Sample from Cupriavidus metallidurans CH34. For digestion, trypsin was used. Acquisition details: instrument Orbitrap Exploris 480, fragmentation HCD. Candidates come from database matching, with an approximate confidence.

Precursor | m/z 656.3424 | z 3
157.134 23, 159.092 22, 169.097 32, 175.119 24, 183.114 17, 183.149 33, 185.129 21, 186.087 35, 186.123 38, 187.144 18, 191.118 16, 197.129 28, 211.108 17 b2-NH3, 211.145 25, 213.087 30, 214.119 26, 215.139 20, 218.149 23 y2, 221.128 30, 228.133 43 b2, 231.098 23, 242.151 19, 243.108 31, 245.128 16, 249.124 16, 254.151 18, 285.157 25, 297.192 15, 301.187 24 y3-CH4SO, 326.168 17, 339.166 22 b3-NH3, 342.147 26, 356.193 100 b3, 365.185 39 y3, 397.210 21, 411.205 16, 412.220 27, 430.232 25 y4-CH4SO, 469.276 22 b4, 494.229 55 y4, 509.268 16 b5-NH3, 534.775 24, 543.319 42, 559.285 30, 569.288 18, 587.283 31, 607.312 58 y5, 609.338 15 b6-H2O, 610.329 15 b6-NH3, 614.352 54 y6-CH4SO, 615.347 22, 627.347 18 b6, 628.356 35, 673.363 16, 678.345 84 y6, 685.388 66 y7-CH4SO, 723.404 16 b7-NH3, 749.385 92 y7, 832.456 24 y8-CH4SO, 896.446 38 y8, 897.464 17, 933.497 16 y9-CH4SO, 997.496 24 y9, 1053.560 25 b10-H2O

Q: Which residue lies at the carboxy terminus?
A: The residue is lysine (K).

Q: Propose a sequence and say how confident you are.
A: INQIGTLTETFAAIEM[+15.9949]AK (99%)

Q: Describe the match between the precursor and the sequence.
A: Error -1.4 ppm vs. calculated m/z 656.3433.

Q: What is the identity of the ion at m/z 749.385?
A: That peak, m/z 749.385, is y7: the last 7 residues (AAIEMAK), charge 1+.

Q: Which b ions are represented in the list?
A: b2, b3, b4 and b6.

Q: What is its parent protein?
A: Enolase 1 (eno1, Q1LPI5), residues 340 to 357.